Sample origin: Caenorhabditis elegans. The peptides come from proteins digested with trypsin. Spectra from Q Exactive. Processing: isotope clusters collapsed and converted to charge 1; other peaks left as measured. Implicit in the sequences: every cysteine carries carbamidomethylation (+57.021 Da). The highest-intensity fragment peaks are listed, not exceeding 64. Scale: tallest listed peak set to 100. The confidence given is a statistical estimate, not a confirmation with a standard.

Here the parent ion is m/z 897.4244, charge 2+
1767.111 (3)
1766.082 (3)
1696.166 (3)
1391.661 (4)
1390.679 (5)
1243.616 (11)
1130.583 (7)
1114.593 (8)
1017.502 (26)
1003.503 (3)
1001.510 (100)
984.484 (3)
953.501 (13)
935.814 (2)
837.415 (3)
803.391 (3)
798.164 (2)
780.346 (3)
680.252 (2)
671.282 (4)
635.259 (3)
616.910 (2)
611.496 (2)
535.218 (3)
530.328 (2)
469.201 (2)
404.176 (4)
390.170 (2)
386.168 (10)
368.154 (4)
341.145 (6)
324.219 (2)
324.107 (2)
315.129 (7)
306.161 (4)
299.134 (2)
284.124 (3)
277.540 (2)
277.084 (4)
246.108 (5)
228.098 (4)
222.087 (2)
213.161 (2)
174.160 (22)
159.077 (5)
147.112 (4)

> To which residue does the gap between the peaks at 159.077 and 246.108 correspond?
Spacing 87.031 -> serine (S), residue mass 87.032.

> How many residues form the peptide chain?
Number of residues: 17.

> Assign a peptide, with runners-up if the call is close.
SASSAM(ox)ELPNEMAQALK (confidence 98%)

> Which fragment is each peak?
147.112: y1 +K, 530.328: y5, 1001.510: y9, 1114.593: y10 +L, 1243.616: y11 +E, 1390.679: y12 +M(ox), 159.077: b2 +SA, 246.108: b3 +S, 404.176: b5 +SA, 680.252: b7 +M(ox)E, 984.484: y9-NH3, 228.098: b3-H2O, 315.129: b4-H2O, 386.168: b5-H2O, 277.084: int. M(ox)E, 341.145: int. PNE, 390.170: int. M(ox)EL, 671.282: int. PNEMAQ

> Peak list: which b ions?
b2, b3, b5 and b7.